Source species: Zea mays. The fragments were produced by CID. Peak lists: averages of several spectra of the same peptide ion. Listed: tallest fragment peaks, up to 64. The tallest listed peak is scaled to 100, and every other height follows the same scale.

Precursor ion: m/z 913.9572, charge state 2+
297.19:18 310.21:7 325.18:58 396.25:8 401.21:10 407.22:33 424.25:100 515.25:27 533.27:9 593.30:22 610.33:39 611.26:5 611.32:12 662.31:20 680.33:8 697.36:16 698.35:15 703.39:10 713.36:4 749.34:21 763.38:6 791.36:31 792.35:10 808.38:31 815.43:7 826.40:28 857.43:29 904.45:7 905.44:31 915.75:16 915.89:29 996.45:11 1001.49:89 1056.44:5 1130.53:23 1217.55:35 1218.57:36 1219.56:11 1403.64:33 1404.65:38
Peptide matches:
#1 NPLVWSEPLEFNPER (confidence 0.99)
Intensity explained: 82%
Bond coverage: 11 of 14
Residues whose order the peaks leave open: N1-P2, P13-R15
Peak identities: {"424.25": "b4", "1001.49": "y8", "325.18": "b3", "610.33": "b5", "1404.65": "y11 iso1", "1218.57": "y10 iso1", "1217.55": "y10", "1403.64": "y11", "407.22": "b4-NH3", "791.36": "y6", "905.44": "precursor-NH3++", "808.38": "y13++", "826.40": "b7", "515.25": "y4", "1130.53": "y9", "593.30": "b5-NH3", "662.31": "y5", "297.19": "a3", "697.36": "b6", "698.35": "int. PLEFNP", "1219.56": "y10 iso2", "401.21": "y3", "396.25": "a4", "680.33": "b6-NH3", "310.21": "int. PLV", "904.45": "y7"}